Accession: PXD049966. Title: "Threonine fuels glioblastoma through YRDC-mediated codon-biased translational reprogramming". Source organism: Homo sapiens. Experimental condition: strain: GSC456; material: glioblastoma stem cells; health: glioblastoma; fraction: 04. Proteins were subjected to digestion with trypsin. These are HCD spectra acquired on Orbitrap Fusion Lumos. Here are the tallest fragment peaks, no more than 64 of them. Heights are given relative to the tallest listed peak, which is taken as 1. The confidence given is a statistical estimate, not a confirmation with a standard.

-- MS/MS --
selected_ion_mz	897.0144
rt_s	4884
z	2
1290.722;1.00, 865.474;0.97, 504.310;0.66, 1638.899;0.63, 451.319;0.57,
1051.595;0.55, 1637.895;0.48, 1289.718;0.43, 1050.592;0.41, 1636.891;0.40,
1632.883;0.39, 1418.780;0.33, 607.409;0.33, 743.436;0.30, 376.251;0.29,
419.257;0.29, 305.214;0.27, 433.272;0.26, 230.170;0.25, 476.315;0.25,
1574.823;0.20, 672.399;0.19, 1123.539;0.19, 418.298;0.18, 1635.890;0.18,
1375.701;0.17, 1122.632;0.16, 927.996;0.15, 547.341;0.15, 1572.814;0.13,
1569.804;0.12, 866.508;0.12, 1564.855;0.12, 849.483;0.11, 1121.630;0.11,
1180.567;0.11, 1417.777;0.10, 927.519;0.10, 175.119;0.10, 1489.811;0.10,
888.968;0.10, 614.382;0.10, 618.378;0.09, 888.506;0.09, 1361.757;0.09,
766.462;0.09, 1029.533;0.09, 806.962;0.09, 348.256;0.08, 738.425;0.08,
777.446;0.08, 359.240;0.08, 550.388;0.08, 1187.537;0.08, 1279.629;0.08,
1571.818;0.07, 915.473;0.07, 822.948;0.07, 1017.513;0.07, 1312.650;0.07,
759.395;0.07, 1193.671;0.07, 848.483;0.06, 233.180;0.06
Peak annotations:
175.119,y1
359.240,y3
866.508,y8
1050.592,y10
1289.718,y13
1417.777,y15
376.251,b1
433.272,b2
504.310,b3
672.399,b5
743.436,b6
927.519,b8
1121.630,b10
849.483,y8-NH3
348.256,a1
476.315,a3
888.506,p-NH3(2+)
305.214,cleaved tag
First choice: [TMTpro]-AGAPAAPSPPALELAR 0.99
Error: -1.4 ppm | Explained intensity: 29% | Backbone bonds with an ion: 9 of 15 | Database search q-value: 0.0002 | From protein: Xyloside xylosyltransferase 1 (XXYLT1, Q8NBI6) | Taxon: Homo sapiens
Apparently also in the isolation window: [TMTpro]-LEAM[Oxidation]C[Carbamidomethyl]FDGVK[TMTpro], 2+, precursor 897.47. Ions: y1 451.319, b2 547.341, y2 550.388, y3 607.409, b3 618.378, y6 1029.533, b7 1187.537